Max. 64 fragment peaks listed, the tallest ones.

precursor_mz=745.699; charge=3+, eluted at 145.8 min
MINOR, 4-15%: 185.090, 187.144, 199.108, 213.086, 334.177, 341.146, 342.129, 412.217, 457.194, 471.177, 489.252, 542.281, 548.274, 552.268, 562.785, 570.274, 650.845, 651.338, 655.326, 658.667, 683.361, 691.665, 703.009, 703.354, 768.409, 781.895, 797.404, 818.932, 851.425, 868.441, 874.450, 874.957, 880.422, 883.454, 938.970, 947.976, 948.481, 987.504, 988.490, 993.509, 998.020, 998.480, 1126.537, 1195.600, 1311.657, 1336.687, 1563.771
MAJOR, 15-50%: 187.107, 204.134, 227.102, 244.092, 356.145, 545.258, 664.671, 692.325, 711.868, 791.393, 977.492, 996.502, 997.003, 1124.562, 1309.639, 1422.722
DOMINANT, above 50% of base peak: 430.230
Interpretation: GADPEETILNAFK(+58.01)VFDPEGK
Posterior probability: 75%
Precursor neutral mass: 2234.075 Da
Annotation: 185.090 -> int(DP-CO); 187.107 -> y2-NH3+; 199.108 -> int(PE-CO); 204.134 -> y2+; 213.086 -> int(DP); 227.102 -> int(PE); 244.092 -> b3+; 334.177 -> int(FK(+58.01)); 341.146 -> b4+; 342.129 -> int(DPE); 356.145 -> int(PEE); 412.217 -> y4-H2O+; 430.230 -> y4+; 457.194 -> int(PEET); 489.252 -> y8++; 545.258 -> y5+; 548.274 -> int(K(+58.01)VFD); 562.785 -> y9++; 570.274 -> int(PEETI); 655.326 -> y11++; 664.671 -> y17+++; 683.361 -> int(PEETIL); 692.325 -> y6+; 703.009 -> y18+++; 703.354 -> y12-NH3++; 711.868 -> y12++; 768.409 -> y13++; 791.393 -> y7+; 818.932 -> y14++; 874.450 -> y15-H2O++; 874.957 -> y15-H2O++ isotope; 883.454 -> y15++; 938.970 -> y16-H2O++; 947.976 -> y16++; 948.481 -> y16++ isotope; 977.492 -> y8+; 987.504 -> y17-H2O++; 996.502 -> y17++; 997.003 -> y17++ isotope; 1124.562 -> y9+; 1195.600 -> y10+; 1309.639 -> y11+; 1422.722 -> y12+

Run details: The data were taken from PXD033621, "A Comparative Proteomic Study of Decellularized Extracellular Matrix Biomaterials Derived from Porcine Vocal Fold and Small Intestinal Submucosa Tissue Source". The specimen is from Sus scrofa. Conditions of this sample: material: vocal fold; treatment: native (not decellularized). Digestion: trypsin. Analysis was carried out on Orbitrap Fusion.